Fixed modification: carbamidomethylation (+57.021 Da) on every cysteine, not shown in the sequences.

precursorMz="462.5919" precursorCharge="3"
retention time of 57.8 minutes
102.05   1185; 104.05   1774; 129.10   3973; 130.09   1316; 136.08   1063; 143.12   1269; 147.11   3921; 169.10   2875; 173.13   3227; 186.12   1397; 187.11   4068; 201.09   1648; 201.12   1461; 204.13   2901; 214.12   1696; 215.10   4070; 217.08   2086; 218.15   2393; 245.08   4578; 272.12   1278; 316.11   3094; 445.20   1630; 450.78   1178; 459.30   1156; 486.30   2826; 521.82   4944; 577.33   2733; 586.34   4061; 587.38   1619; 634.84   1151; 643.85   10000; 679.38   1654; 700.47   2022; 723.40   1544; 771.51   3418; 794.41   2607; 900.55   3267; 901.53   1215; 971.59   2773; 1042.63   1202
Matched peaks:
* 147.11 = y1
* 218.15 = y2
* 459.30 = y4
* 700.47 = y6
* 771.51 = y7
* 900.55 = y8
* 450.78 = y8++
* 971.59 = y9
* 486.30 = y9++
* 1042.63 = y10
* 521.82 = y10++
* 586.34 = y11++
* 643.85 = y12++
* 215.10 = b2
* 129.10 = y1-H2O
* 130.09 = y1-NH3
* 201.12 = y2-NH3
* 577.33 = y11-H2O++
* 634.84 = y12-H2O++
* 187.11 = a2
* 201.09 = internal-EA
* 217.08 = internal-DE-CO
* 245.08 = internal-DE
* 272.12 = internal-EAA
* 316.11 = internal-DEA
* 102.05 = immonium E
Top candidate: VDEAAEALKQIAK
Match probability: 0.99
Formula: C60H104N16O21
Mass error: -1.7 ppm
Matched intensity: 74%
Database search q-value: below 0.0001
Residues the ladder does not order: L8-K9, Q10-I11

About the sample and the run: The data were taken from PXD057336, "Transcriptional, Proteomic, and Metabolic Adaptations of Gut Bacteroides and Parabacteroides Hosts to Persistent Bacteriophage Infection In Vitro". Digested with trypsin. Spectra were acquired by HCD fragmentation; the instrument was Orbitrap Exploris 480.